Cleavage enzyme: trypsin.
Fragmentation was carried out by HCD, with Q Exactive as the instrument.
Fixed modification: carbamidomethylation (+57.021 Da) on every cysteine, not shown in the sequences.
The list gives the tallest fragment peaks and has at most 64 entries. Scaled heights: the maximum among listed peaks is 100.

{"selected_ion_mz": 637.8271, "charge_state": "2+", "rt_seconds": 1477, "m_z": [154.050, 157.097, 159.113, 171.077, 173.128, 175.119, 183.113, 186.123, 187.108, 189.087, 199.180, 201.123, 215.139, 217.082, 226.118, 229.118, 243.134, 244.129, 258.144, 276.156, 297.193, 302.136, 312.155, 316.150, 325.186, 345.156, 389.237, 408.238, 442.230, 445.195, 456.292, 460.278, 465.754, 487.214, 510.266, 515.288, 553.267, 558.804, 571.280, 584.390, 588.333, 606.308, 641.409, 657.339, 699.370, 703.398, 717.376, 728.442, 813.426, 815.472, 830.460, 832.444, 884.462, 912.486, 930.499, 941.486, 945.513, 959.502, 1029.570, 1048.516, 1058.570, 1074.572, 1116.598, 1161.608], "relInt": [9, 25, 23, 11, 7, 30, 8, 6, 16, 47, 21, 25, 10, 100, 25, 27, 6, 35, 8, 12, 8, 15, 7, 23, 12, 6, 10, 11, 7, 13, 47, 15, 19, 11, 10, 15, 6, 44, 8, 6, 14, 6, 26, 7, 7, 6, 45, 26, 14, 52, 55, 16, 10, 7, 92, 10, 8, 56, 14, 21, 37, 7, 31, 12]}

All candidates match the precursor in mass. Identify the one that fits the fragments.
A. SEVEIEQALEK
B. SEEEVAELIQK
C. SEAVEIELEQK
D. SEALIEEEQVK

A fits best. The b and y ion matches total 11 for A, 2 for B, 2 for C and 2 for D.

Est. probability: 99%
Marked peaks:
  276.156 y2
  389.237 y3
  460.278 y4
  588.333 y5
  717.376 y6
  830.460 y7
  959.502 y8
  1058.570 y9
  217.082 b2
  316.150 b3
  445.195 b4
  258.144 y2-H2O
  699.370 y6-H2O
  941.486 y8-H2O
  189.087 a2
  442.230 int(IEQA)
Likely also present: ADGFAGVFPEHK (2+), giving y4 510.266, y5 657.339, y7 813.426, y8 884.462